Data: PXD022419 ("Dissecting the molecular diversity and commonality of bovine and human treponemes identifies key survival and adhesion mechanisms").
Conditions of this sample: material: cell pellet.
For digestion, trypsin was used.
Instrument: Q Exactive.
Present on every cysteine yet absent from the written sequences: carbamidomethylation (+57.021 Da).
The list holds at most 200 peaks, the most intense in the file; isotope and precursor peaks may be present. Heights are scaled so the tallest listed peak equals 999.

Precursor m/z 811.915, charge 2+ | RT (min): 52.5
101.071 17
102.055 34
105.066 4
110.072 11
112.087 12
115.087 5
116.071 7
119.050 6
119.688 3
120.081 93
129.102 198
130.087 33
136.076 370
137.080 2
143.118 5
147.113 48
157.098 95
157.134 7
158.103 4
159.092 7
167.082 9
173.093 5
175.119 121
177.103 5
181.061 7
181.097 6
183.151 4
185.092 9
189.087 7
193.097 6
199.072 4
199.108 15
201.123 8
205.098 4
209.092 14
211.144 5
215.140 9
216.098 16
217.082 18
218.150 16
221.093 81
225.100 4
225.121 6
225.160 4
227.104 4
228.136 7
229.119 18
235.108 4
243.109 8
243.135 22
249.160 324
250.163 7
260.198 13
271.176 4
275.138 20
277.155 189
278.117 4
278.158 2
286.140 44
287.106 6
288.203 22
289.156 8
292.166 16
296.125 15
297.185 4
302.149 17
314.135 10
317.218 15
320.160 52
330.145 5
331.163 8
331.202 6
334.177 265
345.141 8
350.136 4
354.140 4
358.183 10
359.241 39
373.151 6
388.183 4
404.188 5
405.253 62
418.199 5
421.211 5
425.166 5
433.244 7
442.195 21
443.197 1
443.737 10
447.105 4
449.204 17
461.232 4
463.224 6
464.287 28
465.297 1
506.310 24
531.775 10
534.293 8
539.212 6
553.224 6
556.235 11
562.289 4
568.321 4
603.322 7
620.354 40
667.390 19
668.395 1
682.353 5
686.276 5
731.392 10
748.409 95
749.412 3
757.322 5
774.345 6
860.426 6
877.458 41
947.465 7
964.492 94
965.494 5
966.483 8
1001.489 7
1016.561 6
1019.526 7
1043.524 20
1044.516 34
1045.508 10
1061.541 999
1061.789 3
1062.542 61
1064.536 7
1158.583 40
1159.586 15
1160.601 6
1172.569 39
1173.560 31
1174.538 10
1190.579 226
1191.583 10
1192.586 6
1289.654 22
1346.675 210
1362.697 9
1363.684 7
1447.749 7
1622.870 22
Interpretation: LYGVEPSEQNFALR, 99%
Mods: none
Calculated monoisotopic mass: 1621.8100 Da
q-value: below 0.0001
Fragment annotation:
  101.071 Q immonium
  102.055 E immonium
  112.087 R-NH3 immonium
  120.081 F immonium
  129.102 int GV-CO
  136.076 Y immonium
  137.080 Y immonium isotope
  157.098 int GV
  158.103 int GV isotope
  167.082 int PS-H2O
  175.119 y1
  185.092 int PS
  189.087 int SE-CO
  193.097 int YG-CO
  199.072 int SE-H2O
  199.108 int EP-CO
  201.123 int VE-CO
  209.092 int EP-H2O
  217.082 int SE
  221.093 int YG
  227.104 int EP
  229.119 int VE
  243.109 int QN
  249.160 a2
  250.163 a2 isotope
  271.176 y2-NH3
  277.155 b2
  278.158 b2 isotope
  286.140 int GVE
  288.203 y2
  296.125 int EPS-H2O
  314.135 int EPS
  320.160 int YGV
  334.177 b3
  345.141 int SEQ
  359.241 y3
  405.253 a4
  433.244 b4
  442.195 int PSEQ
  443.197 int PSEQ isotope
  449.204 int YGVE
  506.310 y4
  534.293 a5
  556.235 int PSEQN
  562.289 b5
  603.322 y5-NH3
  620.354 y5
  731.392 y6-NH3
  748.409 y6
  749.412 y6 isotope
  860.426 y7-NH3
  877.458 y7
  947.465 y8-NH3
  964.492 y8
  965.494 y8 isotope
  1043.524 y9-H2O
  1044.516 y9-NH3
  1061.541 y9
  1062.542 y9 isotope
  1172.569 y10-H2O
  1190.579 y10
  1191.583 y10 isotope
  1192.586 y10 2nd isotope
  1289.654 y11
  1346.675 y12
Likely also present: NSRPLVFQTDFGLK [z=2] - y1 147.113, y2 260.198, y3 317.218, b3 358.183, y4 464.287, b5 568.321, b6 667.390